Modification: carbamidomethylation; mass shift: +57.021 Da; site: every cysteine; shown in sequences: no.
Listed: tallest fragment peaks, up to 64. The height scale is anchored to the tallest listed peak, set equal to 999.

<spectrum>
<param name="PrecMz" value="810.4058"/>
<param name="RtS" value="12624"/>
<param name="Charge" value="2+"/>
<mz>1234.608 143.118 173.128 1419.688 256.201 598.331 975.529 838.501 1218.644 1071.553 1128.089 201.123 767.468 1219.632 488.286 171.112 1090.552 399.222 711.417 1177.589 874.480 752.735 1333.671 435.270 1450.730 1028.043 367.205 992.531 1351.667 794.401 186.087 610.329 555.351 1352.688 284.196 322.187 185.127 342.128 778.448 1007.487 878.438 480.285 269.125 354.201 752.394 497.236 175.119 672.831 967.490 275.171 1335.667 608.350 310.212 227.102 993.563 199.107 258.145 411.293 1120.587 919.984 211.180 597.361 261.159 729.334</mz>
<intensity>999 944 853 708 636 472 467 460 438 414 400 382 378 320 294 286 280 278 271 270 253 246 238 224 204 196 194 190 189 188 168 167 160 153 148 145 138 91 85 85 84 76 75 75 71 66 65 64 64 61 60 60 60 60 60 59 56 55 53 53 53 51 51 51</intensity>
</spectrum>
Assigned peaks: 175.119 = y1 +R | 322.187 = y2 +F | 435.270 = y3 +I | 598.331 = y4 +Y | 711.417 = y5 +I | 874.480 = y6 +Y | 975.529 = y7 +T | 1090.552 = y8 +D | 1177.589 = y9 +S | 1234.608 = y10 +G | 1419.688 = y12 +GQ | 201.123 = b2 +TV | 258.145 = b3 +G | 672.831 = y11-H2O(2+) | 173.128 = a2
Proposed peptides: {"TVGQGSDTYIYIFR": 0.99}
Mods: none
Intensity explained: 38%
Cleavages seen: 12 of 13
Protein: Cation-dependent mannose-6-phosphate receptor (M6PR, P20645)
Residues: 63-76
Measured neutral mass: 1618.797 Da
Residues the ladder does not order: T1-V2

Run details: The biological source of the sample is Homo sapiens. Recorded for this sample: strain: U2OS; material: whole cell lysate; method: SILAC (light vs heavy arginine), Q Exactive Top10 DDA. The fragments were produced by HCD.